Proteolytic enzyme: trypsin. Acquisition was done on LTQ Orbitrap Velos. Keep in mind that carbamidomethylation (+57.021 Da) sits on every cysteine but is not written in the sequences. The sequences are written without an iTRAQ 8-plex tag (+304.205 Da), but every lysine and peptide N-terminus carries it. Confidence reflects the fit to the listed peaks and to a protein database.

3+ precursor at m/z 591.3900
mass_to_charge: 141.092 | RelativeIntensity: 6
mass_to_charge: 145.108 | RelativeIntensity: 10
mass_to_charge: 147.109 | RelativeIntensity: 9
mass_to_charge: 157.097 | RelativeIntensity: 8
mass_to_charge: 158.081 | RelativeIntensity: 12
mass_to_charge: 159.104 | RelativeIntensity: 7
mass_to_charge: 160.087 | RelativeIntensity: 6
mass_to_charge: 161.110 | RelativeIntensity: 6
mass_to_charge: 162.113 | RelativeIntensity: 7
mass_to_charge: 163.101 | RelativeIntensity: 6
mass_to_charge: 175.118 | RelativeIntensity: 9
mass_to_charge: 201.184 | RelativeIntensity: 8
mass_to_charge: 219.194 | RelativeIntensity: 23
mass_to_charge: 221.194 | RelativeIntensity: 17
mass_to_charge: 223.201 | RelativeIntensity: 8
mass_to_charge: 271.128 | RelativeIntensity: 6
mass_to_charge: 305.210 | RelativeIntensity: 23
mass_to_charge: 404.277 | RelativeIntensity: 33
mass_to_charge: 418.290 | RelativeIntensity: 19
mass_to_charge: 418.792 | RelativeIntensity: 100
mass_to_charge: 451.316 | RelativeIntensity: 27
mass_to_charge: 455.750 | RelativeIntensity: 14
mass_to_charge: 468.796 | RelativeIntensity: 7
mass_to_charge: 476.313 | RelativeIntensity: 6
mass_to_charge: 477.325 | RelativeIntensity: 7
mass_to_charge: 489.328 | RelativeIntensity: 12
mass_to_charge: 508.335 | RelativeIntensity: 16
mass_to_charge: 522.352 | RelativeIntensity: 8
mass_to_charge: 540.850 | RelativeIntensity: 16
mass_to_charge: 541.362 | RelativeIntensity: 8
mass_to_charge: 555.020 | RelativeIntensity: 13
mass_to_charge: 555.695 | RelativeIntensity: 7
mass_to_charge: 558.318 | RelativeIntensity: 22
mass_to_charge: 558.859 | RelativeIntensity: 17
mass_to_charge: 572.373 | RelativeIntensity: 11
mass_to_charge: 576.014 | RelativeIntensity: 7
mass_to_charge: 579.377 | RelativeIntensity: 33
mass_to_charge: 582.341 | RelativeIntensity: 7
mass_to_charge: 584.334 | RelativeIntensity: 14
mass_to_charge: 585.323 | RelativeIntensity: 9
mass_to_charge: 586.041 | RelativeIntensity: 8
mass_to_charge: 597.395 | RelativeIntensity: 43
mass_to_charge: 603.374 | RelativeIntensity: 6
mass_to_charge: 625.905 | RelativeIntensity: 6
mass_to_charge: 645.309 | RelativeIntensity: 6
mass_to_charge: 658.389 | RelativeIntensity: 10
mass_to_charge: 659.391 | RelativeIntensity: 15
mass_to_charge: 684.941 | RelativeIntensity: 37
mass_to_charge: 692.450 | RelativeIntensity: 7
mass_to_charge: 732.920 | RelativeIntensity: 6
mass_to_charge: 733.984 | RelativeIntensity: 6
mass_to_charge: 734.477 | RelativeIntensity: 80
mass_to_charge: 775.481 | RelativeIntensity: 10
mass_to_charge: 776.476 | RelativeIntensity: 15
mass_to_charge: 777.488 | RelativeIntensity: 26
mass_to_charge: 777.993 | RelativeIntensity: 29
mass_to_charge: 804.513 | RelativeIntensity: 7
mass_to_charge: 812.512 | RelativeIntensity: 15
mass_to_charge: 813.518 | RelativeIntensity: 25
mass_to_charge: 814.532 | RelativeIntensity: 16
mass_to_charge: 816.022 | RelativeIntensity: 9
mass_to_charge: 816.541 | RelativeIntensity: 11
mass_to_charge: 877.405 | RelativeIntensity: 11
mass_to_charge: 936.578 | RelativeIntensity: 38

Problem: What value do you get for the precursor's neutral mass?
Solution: 1771.148 Da. Working: subtract the proton mass 1.00728 from the m/z, then multiply by 3.

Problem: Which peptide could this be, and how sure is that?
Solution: {"VKPFIGAK": 0.99}

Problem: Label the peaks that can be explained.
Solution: whole tag (305.210) | b(1) (404.277) | b(2)++ (418.792) | y(1) (451.316) | y(6)++ (468.796) | y(2) (522.352) | b(4)++ (540.850) | y(3) (579.377) | b(5)++ (597.395) | b(6)++ (625.905) | y(7)++ (684.941) | y(4) (692.450) | y(6) (936.578)

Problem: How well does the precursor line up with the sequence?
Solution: theoretical_mz=591.3902; error=-0.4 ppm.

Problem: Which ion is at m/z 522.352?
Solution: m/z 522.352 corresponds to y(2), i.e. the last 2 residues (AK), charge 1+.

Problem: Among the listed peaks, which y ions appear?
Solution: y1, y2, y3, y4, y6 and y7.

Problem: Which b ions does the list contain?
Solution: b1, b2, b4, b5 and b6.